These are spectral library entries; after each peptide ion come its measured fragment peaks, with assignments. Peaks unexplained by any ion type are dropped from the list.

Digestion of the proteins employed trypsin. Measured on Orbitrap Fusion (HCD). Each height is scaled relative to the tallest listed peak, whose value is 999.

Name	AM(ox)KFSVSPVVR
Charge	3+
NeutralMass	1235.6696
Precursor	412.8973
mz  abundance  annotation
120.08  423  imm(F)
155.08  61  b(2)-CH4SO
158.09  103  y(1)-NH3
175.12  682  y(1)
219.08  79  b(2)
235.66  499  y(4)^2+
257.16  195  y(2)-NH3
274.19  235  y(2)
373.26  430  y(3)
453.28  83  y(4)-NH3
470.31  999  y(4)
557.34  309  y(5)
581.28  51  b(5)
//
Estimated confidence: high, 99%

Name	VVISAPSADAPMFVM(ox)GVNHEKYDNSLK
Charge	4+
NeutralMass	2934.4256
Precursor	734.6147
mz  abundance  annotation
171.15  923  a(2)
199.14  789  b(2)
238.12  156  internal SAP-H2O
256.13  141  internal SAP
274.10  118  internal SAD
312.23  127  b(3)
371.16  528  internal PSAD
376.17  131  internal PMF
442.19  287  internal PSADA
461.27  271  y(4)
675.66  160  y(17)^3+
702.35  134  y(12)^2+
739.36  159  y(6)
743.87  130  y(13)-CH4SO^2+
775.87  187  y(13)^2+
776.37  205  y(13)^2+ 13C
822.72  121  y(22)^3+
823.05  331  y(22)^3+ 13C
825.40  184  y(14)^2+
866.94  190  y(15)-CH4SO^2+
867.45  295  y(7)
898.93  295  y(15)^2+
899.43  381  y(15)^2+ 13C
964.45  133  y(16)^2+
980.98  216  y(17)-CH4SO^2+
996.49  156  y(8)
1004.47  163  y(17)-NH3^2+
1012.98  642  y(17)^2+
1013.48  999  y(17)^2+ 13C
1048.50  240  y(18)^2+
1141.52  169  y(20)^2+
1142.03  283  y(20)^2+ 13C
1185.05  314  y(21)^2+
1247.60  140  y(10)
1403.68  134  y(12)
1404.68  150  y(12) 13C
1550.71  122  y(13)
//
Estimated confidence: high, 99%